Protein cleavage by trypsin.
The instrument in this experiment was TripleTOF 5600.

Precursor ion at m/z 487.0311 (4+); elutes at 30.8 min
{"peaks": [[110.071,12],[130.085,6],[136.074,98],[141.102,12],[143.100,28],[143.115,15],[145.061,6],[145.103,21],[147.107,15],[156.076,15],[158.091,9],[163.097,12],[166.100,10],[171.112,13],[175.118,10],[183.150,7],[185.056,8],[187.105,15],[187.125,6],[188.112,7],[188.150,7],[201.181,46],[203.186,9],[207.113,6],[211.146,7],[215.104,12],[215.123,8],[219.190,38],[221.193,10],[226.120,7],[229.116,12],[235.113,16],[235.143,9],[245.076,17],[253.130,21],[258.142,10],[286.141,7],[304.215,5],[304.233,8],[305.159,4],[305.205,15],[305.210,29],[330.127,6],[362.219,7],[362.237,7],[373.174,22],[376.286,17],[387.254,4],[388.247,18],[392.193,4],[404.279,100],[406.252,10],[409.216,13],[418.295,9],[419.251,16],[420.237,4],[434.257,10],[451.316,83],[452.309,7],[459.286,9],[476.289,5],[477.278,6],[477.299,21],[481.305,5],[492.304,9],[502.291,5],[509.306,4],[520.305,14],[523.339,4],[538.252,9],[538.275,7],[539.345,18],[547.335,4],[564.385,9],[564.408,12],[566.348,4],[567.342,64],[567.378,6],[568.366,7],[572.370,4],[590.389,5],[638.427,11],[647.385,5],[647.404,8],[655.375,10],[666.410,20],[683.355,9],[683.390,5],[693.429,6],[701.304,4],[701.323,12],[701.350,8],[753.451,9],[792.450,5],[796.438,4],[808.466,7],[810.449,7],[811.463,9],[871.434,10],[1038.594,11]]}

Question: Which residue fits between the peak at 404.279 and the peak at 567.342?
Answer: It works out to 163.063, which fits tyrosine (Y) (residue mass 163.063).

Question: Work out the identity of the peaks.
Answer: y1 +K[+304.2054] 451.316 | y2 +I 564.408 | y4 +DE 808.466 | b1 +[+304.2054]-V 404.279 | b2 +Y 567.342 | b3 +V 666.410 | b4 +S 753.451 | b5-H2O 792.450 | a1 376.286 | a2 539.345 | internal SGL 258.142 | internal GLD 286.141 | internal DVD 330.127 | Y immonium 136.074 | whole tag 305.210

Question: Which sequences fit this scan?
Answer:
1. [+304.2054]-VYVSGLDVDEIK[+304.2054] (99%)

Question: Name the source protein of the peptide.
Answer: Phospho-sugar mutase (TEU_05835, A0A097QTV1), residues 90 to 101.